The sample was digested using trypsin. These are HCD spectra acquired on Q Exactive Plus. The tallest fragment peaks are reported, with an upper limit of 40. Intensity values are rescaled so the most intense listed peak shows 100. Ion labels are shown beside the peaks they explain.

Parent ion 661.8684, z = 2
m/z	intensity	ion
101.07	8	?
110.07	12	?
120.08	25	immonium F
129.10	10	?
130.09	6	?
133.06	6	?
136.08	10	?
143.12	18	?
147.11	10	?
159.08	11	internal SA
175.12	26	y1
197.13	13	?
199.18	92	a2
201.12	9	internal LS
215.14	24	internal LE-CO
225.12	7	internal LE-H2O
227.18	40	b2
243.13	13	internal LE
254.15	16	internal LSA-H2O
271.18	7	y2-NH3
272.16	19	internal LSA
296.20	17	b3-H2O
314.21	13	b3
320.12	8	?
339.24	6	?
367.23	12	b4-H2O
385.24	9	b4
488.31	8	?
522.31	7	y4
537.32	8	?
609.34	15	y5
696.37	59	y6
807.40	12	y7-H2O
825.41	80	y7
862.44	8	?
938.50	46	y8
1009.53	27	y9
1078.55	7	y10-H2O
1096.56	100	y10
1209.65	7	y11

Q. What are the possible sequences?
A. LLSALESSSFLR (confidence 0.99)

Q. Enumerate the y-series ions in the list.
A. y1, y4, y5, y6, y7, y8, y9, y10 and y11.

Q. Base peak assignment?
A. Peak at m/z 1096.56, assigned y10: the last 10 residues (SALESSSFLR), charge 1+.

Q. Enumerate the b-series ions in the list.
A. b2, b3 and b4.

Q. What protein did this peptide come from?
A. Transcriptional regulator (A1332_05480, A0A177LTV3, Methylomonas methanica), residues 251 to 262; number of other genes with the same peptide: 4.